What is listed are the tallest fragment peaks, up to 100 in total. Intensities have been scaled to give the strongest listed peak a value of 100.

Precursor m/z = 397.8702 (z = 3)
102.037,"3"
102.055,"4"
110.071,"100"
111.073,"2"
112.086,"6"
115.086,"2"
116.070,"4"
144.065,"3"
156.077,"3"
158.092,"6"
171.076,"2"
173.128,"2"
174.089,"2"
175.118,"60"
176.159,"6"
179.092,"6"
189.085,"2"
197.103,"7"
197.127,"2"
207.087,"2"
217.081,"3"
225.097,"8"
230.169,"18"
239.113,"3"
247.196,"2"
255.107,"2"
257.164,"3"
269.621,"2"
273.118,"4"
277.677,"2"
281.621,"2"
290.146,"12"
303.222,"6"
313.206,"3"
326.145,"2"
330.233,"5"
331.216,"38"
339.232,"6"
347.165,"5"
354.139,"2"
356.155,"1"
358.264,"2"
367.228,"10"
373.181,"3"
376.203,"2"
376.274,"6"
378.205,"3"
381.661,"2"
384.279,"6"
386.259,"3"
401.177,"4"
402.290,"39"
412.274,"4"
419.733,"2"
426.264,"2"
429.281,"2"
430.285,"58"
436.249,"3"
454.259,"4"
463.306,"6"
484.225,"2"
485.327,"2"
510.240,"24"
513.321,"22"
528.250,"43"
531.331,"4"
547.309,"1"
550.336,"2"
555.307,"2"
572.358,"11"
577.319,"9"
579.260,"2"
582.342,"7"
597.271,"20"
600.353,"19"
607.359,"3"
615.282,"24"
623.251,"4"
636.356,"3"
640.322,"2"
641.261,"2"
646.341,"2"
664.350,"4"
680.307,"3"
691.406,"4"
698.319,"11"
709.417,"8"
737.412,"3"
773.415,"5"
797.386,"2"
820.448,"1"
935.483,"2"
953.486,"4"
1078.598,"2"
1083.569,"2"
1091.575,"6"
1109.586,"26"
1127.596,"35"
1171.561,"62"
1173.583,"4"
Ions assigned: 110.071 Imm-H | 111.073 Imm-H 13C | 112.086 Imm-R-NH3 | 158.092 y1-NH3 | 175.118 y1 | 189.085 internal TD-CO | 197.103 internal SH-CO | 207.087 internal SH-H2O | 217.081 internal TD | 225.097 internal SH | 230.169 whole tag | 239.113 internal HT | 273.118 y2-NH3 | 290.146 y2 | 303.222 a1 | 326.145 internal SHT | 331.216 b1 | 354.139 internal HTD | 373.181 y3-H2O | 381.661 y6^2 | 402.290 a2 | 412.274 b2-H2O | 430.285 b2 | 510.240 y4-H2O | 513.321 b3-CH4SO | 528.250 y4 | 577.319 b3 | 597.271 y5-H2O | 600.353 b4-CH4SO | 615.282 y5 | 636.356 a4 | 646.341 b4-H2O | 664.350 b4 | 698.319 y6-CH4SO | 737.412 b5-CH4SO | 797.386 y7-CH4SO | 953.486 b7-CH4SO
ID: [TMT6plex]-TVM[Oxidation]SHTDR (0.99)
Elemental formula: C45[13C]4H83N14[15N]O17S; Monoisotopic mass: 1190.5917 Da; Precursor mass error: -2.4 ppm; Source protein: Phosphotriesterase-related protein (v1g177083, A7RFA1); Location: 227-234; Protein's organism: Nematostella vectensis; Precursor neutral mass: 1190.589 Da; Order not fixed by the main ion series: H5-T6

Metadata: Species sampled: Nematostella vectensis. Enzyme used for proteolysis: trypsin. Spectrometer: Q Exactive.